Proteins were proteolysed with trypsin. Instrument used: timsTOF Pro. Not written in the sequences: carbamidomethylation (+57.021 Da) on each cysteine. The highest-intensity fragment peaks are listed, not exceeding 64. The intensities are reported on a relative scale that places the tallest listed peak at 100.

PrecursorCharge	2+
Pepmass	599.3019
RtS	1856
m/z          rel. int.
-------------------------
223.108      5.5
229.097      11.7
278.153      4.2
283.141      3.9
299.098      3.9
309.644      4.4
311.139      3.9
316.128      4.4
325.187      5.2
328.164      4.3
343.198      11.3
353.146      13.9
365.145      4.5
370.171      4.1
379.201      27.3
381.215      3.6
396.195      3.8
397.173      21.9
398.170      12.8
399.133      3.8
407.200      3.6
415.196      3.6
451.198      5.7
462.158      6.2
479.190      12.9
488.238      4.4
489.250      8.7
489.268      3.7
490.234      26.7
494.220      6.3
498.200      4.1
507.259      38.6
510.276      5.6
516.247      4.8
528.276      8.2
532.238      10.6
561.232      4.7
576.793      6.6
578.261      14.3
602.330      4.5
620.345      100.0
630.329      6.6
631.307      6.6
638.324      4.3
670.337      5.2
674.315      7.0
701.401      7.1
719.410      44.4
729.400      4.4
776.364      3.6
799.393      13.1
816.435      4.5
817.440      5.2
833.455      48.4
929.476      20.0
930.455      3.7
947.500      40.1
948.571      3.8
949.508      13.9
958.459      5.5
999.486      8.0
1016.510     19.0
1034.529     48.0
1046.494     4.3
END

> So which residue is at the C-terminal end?
Residue: lysine (K).

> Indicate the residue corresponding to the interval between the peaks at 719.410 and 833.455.
The gap is 114.045, which matches asparagine (N), residue mass 114.043.

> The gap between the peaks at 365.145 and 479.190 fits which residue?
The observed gap, 114.045, agrees with the residue mass of asparagine (N), 114.043.

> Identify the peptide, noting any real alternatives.
YSNNVLQTMK [99%]

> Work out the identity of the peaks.
620.345 is y5, 833.455 is y7, 1034.529 is y9, 719.410 is y6, 947.500 is y8, 507.259 is y4, 379.201 is y3, 490.234 is y4-17, 1016.510 is y9-18, 578.261 is b5, 479.190 is b4, 343.198 is internal LQT, 489.250 is y4-18, 701.401 is y6-18, 674.315 is b6-17, 462.158 is b4-17, 223.108 is a2, 325.187 is internal LQT-18, 561.232 is b5-17, 365.145 is b3, 816.435 is y7-17, 602.330 is y5-18, 316.128 is internal SNN, 328.164 is internal NNV, 278.153 is y2, 415.196 is internal SNNV

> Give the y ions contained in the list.
y2, y3, y4, y5, y6, y7, y8 and y9.

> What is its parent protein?
Vesicle-fusing ATPase (XAT740_LOCUS38593, A0A815RZ31, Adineta ricciae), residues 623 to 632; it is shared, with other genes numbering 7.

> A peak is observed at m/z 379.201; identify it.
m/z 379.201 is assigned as y3, that is, the last 3 residues (TMK), charge 1+.

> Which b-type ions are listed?
b3, b4 and b5.